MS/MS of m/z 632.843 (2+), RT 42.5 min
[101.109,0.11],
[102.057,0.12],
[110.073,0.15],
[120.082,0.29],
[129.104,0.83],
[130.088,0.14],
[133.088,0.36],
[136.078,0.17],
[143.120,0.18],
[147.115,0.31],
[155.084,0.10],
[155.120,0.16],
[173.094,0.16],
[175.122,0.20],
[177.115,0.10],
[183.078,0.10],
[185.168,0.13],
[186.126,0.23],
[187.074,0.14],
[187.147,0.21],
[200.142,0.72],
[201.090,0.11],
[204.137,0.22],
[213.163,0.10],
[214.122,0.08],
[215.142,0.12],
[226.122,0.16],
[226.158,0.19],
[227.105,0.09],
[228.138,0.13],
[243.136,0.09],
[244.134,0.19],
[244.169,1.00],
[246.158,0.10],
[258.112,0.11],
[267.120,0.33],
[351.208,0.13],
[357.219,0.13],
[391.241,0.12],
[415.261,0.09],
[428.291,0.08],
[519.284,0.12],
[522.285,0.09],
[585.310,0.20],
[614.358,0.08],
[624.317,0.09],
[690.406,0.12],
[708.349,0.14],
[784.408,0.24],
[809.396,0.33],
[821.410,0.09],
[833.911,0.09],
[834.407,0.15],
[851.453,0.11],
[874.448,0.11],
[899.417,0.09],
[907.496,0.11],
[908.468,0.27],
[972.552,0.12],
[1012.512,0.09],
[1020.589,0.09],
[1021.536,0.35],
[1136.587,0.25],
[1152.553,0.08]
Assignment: KDIVTGEMFPK
Confidence in the match: confident, 99%
Alternative assignments: -
Chemical formula: C57H93N13O17S
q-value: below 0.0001
Stretches of unproven order: none
Peak labels: a1 101.11, imm(E) 102.06, imm(F) 120.08, y1-18 129.10, y1-17 130.09, y1 147.12, b2-18 226.12, y2-18 226.16, b2-17 227.11, b2 244.13, y2 244.17, b3 357.22, y3 391.24, y4 522.29, b6 614.36, y6 708.35, y7 809.40, b8 874.45, y8 908.47, y10 1136.59

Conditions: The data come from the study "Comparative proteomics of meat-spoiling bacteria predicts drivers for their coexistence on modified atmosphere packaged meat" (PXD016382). The digesting enzyme was trypsin. Spectra were acquired by HCD fragmentation; the instrument was Q Exactive HF-X.